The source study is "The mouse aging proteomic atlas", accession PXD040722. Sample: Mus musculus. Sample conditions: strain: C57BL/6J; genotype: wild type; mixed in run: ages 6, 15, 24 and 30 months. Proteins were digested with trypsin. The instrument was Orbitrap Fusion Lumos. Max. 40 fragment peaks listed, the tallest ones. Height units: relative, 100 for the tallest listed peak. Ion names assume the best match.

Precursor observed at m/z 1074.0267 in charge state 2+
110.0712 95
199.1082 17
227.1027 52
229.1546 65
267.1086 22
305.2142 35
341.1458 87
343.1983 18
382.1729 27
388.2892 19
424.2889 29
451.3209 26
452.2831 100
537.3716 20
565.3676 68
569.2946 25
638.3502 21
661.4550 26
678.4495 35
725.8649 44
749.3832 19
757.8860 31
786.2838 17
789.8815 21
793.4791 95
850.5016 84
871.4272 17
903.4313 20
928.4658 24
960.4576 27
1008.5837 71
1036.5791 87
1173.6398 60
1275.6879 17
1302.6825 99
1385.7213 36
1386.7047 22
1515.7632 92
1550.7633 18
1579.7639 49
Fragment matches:
110.07: H immonium
199.11: int(EP-CO)
227.10: int(EP)
229.15: y2
267.11: int(HE)
305.21: whole tag
341.15: int(PEN)
343.20: y3
424.29: a1
452.28: b1
537.37: a2
565.37: b2
569.29: y5
678.45: b3
789.88: b10²⁺
793.48: b4
850.50: b5
1008.58: a6
1036.58: b6
1173.64: b7
1302.68: b8
1385.72: b9-CH4SO
Best hit: [TMTpro]-FILDGWHEM[Oxidation]EPENPL
ID confidence: 99%
Alternative assignments: none found
Molecular formula: C92[13C]7H144N20[15N]2O29S | Monoisotopic mass: 2146.0366 Da | Mass error: +1.1 ppm | Matched intensity: 70% | Backbone bonds with an ion: 11 of 14 | Source protein: Hydroxyacyl-coenzyme A dehydrogenase, mitochondrial (Hadh, Q61425) | Residues: 272-286 | Precursor neutral mass: 2146.039 Da | Cleavage: one end was not made by the enzyme | Order not fixed by the main ion series: M9-E10, P11-E12, P14-L15